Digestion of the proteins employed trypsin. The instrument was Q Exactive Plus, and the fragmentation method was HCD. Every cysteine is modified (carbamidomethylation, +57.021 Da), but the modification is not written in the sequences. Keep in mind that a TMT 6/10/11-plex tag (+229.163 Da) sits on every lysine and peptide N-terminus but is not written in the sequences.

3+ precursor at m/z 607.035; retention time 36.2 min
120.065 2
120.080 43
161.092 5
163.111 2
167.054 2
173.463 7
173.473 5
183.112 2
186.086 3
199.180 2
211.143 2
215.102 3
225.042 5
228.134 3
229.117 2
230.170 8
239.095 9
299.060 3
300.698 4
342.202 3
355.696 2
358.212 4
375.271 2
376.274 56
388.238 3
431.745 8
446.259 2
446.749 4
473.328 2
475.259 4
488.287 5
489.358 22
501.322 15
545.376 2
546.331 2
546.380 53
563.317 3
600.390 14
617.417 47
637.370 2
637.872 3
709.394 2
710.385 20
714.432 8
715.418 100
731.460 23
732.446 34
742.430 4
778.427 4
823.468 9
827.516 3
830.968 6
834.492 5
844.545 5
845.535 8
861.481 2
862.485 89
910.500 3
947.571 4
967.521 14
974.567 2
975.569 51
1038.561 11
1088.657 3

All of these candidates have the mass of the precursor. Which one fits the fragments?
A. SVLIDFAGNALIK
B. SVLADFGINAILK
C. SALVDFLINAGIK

C, peptide SALVDFLINAGIK.

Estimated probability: 90%
Fragment matches:
- 715.418: b5
- 862.485: b6
- 376.274: y1
- 546.380: y3
- 975.569: b7
- 617.417: y4
- 120.080: Imm-F
- 731.460: y5
- 489.358: y2
- 501.322: b3
- 600.390: b4
- 714.432: y5-NH3
- 230.170: cleaved tag
- 844.545: y6
- 488.287: FLIN internal
- 834.492: a6
- 947.571: a7
- 300.698: y4-NH3 2+
- 215.102: VD internal
- 1088.657: b8
- 827.516: y6-NH3
- 388.238: b2
- 228.134: IN internal
- 186.086: NA internal
- 473.328: a3